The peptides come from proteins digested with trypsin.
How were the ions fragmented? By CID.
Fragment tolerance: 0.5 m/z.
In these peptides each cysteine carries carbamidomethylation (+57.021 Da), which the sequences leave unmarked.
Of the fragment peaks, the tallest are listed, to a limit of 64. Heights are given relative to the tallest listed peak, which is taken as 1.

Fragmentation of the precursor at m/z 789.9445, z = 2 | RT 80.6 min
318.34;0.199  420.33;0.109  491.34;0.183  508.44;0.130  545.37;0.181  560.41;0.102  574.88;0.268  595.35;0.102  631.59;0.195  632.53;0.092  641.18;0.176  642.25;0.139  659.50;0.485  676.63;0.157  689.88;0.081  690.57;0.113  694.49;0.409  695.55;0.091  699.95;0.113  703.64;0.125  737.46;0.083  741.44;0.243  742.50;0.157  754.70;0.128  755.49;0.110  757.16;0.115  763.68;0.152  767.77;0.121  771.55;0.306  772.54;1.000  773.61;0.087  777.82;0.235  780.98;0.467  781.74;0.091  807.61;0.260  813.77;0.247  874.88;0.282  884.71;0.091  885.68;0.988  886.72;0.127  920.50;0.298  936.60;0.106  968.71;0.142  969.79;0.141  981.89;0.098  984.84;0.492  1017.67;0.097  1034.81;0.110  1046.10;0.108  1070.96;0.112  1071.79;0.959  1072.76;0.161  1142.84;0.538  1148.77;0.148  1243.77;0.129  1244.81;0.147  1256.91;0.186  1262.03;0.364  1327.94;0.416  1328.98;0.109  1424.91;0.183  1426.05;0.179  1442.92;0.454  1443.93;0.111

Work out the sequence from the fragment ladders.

The neutral mass calculated from the precursor m/z 789.9445 and charge 2+ is 1577.874 Da.

y series, C-terminal end first, starting from the mass of water plus a proton (19.018):
y2 318.34: +299.32 = a gap that could be L/I + W
y4 545.37: +227.03 = a gap that could be A + R, or K/Q + V, or L/I + N
y5 659.50: +114.13 = N
y6 772.54: +113.04 = L/I
y7 885.68: +113.14 = L/I
y8 984.84: +99.16 = V
y9 1071.79: +86.95 = S
y10 1142.84: +71.05 = A
y11 1256.91: +114.07 = N
y12 1327.94: +71.03 = A
y13 1442.92: +114.98 = D
Delta mass, final y ion to intact peptide (MH+): 135.96 = an unresolved gap

Reading the b ions from the N-terminus, with a proton (1.007) as the start:
b? 508.44: +507.43 = an unresolved gap
b? 595.35: +86.91 = S
b? 694.49: +99.14 = V
b? 807.61: +113.12 = L/I
b? 1034.81: +227.20 = a gap that could be A + R, or K/Q + V, or L/I + N
b? 1148.77: +113.96 = N
b? 1262.03: +113.26 = L/I
b? 1424.91: +162.88 = Y
The whole peptide (MH+ - H2O) lies 135.96 above the last b ion, matching an unresolved gap

Together the steps give {135.96}DANASVLLNNLY{135.96}, with each open stretch written as its mass. L is written for L/I.

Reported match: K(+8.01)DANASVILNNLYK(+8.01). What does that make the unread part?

K(+8.01) weighs 136.109, for the gap of 135.96.
K(+8.01) weighs 136.109, for the gap of 135.96.
Total: 1577.875 Da calculated, 1577.874 Da from the precursor.

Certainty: 0.99
Ion assignments: 318.34 y2, 420.33 b4-NH3, 491.34 b5-NH3, 508.44 b5, 545.37 y4, 595.35 b6, 659.50 y5, 694.49 b7, 695.55 b7 M+1, 772.54 y6, 773.61 y6 M+1, 780.98 parent-H2O(2+), 807.61 b8, 885.68 y7, 886.72 y7 M+1, 984.84 y8, 1017.67 b10-NH3, 1034.81 b10, 1071.79 y9, 1072.76 y9 M+1, 1142.84 y10, 1148.77 b11, 1243.77 b12-H2O, 1244.81 b12-NH3, 1256.91 y11, 1262.03 b12, 1327.94 y12, 1328.98 y12 M+1, 1424.91 b13, 1426.05 b13 M+1, 1442.92 y13, 1443.93 y13 M+1